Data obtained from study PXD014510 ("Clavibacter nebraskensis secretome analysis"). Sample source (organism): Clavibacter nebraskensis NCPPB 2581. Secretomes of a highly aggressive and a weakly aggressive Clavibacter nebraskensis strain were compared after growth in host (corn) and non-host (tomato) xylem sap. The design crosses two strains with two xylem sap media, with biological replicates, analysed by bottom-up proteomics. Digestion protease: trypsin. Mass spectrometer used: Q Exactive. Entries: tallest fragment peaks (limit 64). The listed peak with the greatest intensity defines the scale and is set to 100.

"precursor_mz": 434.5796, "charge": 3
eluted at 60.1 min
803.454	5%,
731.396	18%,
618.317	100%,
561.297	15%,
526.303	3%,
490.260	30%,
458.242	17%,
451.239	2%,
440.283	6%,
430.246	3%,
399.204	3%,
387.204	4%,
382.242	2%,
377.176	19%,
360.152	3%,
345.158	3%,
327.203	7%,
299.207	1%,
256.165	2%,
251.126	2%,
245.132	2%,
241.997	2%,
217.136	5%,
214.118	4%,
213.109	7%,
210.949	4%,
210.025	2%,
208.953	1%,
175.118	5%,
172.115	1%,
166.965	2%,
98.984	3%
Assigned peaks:
y1+: 175.118
y3+: 377.176
y4+: 490.260
y5+: 561.297
y6+: 618.317
y7+: 731.396
b2+: 245.132
b4+: 387.204
b5+: 458.242
y3-NH3+: 360.152
a2+: 217.136
a5+: 430.246
internal-AAA: 214.118
internal-IAA: 256.165
internal-IAAA: 327.203
Assignment: MIAAALLGALSDR [99%]
PTMs: none | Calculated monoisotopic mass: 1300.7173 Da | Precursor error: -0.3 ppm | Backbone bonds with an ion: 9 of 12 | Protein: Large ribosomal subunit protein uL4 (rplD, A0AAI8ZK86) | Position in protein: 108-120 | Species: Clavibacter nebraskensis | Observed mass: 1300.717 Da